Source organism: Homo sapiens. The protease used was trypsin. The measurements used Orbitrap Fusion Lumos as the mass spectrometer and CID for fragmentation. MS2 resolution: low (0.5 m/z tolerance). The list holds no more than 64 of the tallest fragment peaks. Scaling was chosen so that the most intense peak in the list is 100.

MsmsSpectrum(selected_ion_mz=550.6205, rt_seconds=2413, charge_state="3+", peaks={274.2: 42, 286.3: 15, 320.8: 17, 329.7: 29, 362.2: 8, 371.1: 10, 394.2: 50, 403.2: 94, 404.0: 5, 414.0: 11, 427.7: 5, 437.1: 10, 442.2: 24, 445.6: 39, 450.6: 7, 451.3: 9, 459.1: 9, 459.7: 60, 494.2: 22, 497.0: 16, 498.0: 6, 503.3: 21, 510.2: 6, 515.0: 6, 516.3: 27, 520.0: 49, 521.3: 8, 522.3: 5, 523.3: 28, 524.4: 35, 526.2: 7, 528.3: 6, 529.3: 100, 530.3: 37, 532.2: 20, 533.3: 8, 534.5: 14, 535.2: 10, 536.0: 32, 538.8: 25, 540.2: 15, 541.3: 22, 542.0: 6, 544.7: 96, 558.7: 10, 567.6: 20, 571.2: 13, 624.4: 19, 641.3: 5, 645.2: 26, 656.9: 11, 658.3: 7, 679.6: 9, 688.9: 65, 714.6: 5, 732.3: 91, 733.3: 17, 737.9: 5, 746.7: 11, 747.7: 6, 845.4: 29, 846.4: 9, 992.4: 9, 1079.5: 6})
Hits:
#1 (+304.21)-HESM(+15.99)ISELEVR	confident, 99%
Elemental formula: C63[13C]7H117N17[15N]2O24S
Mass error: -1.1 ppm
Share of listed intensity explained: 55%
Bonds covered: 9 of 10
Peaks accounted for: 274.2 (y2); 286.3 (b2^2); 329.7 (b3^2); 403.2 (y3); 442.2 (b1); 450.6 (b5-H2O^2); 459.7 (b5^2); 494.2 (b6-H2O^2); 497.0 (y8^2); 503.3 (b6^2); 516.3 (y4); 540.2 (y9^2); 544.7 (parent-H2O^3); 558.7 (b7-H2O^2); 567.6 (b7^2); 571.2 (b2); 624.4 (b8^2); 645.2 (y5); 658.3 (b3); 688.9 (b9^2); 732.3 (y6); 733.3 (y6+i); 845.4 (y7); 846.4 (y7+i); 992.4 (y8); 1079.5 (y9)